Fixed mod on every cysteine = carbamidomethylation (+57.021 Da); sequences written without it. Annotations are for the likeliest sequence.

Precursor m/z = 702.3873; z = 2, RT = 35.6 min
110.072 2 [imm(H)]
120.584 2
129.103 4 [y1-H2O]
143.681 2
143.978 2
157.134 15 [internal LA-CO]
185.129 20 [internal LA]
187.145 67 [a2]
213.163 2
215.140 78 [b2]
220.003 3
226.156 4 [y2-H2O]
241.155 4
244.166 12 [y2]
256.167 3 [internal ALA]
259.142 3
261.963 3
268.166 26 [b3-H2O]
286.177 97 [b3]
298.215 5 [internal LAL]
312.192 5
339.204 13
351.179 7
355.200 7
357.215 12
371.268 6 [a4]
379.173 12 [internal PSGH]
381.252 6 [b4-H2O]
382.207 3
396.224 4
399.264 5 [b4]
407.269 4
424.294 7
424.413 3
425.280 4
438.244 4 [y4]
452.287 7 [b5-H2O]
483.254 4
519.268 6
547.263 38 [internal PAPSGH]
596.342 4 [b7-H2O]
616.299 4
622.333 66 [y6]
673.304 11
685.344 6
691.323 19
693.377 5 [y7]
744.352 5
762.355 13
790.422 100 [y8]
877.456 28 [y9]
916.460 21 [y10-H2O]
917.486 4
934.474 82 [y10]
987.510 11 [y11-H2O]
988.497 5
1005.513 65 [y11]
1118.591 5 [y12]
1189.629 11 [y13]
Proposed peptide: TLALAGSPAPSGHPK
Confidence in the match: 99%
Could also be: n/a
Matched intensity: 83%; Cleavages seen: 10 of 14; From protein: Opioid growth factor receptor (OGFR, Q9NZT2); Observed mass: 1402.760 Da

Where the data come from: The biological source of the sample is Homo sapiens. Fragmentation mode: HCD.